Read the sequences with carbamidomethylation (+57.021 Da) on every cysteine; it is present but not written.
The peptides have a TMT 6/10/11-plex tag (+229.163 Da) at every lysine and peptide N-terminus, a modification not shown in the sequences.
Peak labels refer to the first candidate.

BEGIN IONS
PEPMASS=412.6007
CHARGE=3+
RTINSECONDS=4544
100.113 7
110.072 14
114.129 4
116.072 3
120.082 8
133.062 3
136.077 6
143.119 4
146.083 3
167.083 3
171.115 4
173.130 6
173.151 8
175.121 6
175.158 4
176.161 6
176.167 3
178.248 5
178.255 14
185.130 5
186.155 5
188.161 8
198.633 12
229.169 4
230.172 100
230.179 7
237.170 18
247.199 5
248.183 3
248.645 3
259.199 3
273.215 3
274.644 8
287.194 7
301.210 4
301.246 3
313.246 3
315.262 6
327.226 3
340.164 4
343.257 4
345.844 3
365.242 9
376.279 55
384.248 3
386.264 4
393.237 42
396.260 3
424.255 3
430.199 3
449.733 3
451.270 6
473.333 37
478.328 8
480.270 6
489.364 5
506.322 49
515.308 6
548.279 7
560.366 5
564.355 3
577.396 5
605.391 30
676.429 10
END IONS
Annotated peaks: 230.172 [cleaved tag], 376.279 [y1+], 506.322 [b2+], 393.237 [b1+], 473.333 [y2+], 605.391 [b3+], 237.170 [y2++], 676.429 [b4+], 365.242 [a1+], 478.328 [a2+], 136.077 [immonium Y], 560.366 [y3+], 577.396 [a3+], 171.115 [internal-VA], 143.119 [internal-VA-CO]
Candidate sequences:
1. YLVASPK, 0.98
Monoisotopic mass: 1234.7691 Da
Precursor mass error: +9.0 ppm
Matched intensity: 61%
Bonds covered: 6 of 6
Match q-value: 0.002
From protein: 2-succinyl-5-enolpyruvyl-6-hydroxy-3-cyclohexene-1-carboxylate synthase (menD, B8FTY8)
Residues: 318-324
Observed mass: 1234.780 Da
Order not fixed by the main ion series: none

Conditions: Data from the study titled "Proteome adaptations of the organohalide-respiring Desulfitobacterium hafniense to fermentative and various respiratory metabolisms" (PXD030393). The sample analysed here came from Desulfitobacterium hafniense DCB-2. Experimental condition: strain: DCB-2; material: cells; extract: OFF-Gel peptide fraction; fraction: 12. For digestion, trypsin was used. Fragmentation was carried out by HCD, with Orbitrap Fusion Lumos as the instrument.